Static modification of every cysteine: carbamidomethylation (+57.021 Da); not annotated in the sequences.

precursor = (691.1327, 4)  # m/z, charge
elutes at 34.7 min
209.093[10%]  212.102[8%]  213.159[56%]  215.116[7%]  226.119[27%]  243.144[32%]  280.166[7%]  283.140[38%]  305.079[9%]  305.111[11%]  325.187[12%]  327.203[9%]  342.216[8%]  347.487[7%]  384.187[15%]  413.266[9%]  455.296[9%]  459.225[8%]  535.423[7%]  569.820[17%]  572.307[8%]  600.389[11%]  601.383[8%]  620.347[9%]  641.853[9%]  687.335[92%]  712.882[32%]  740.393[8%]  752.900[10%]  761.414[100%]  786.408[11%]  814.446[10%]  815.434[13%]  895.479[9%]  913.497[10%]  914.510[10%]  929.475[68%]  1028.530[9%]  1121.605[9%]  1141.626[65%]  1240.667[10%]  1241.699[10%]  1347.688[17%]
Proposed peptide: LVNKPPYTLDVPGQTPVQGETPVRR
Estimated probability: 0.90
Elemental formula: C123H201N35O37; Share of listed intensity explained: 66%; From protein: AMP-dependent synthetase/ligase domain-containing protein (SMACR_01764, A0A8S9A0U6); Protein positions: 12-36; Protein's organism: Sordaria macrospora; Precursor neutral mass: 2760.502 Da
Ion assignments:
m/z 213.159: b2
m/z 243.144: int(NK)
m/z 283.140: int(PGQ)
m/z 325.187: int(PVQ)
m/z 327.203: b3
m/z 342.216: int(VNK)
m/z 384.187: int(PGQT)
m/z 413.266: y3-NH3
m/z 455.296: b4
m/z 459.225: int(PPYT)
m/z 569.820: y10 2+
m/z 572.307: int(PPYTL)
m/z 620.347: y11 2+
m/z 687.335: int(PPYTLD)
m/z 712.882: y13 2+
m/z 740.393: y6-NH3
m/z 752.900: b14-H2O 2+
m/z 761.414: y14 2+
m/z 814.446: y7
m/z 1121.605: y10-NH3
m/z 1141.626: b10

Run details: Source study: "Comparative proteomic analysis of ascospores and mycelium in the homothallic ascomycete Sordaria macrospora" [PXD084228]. Sample source (organism): Sordaria macrospora. The sample: genotype: wild type; medium: SWG medium. Proteolytic enzyme: trypsin. Run on Q Exactive HF, fragmented with HCD.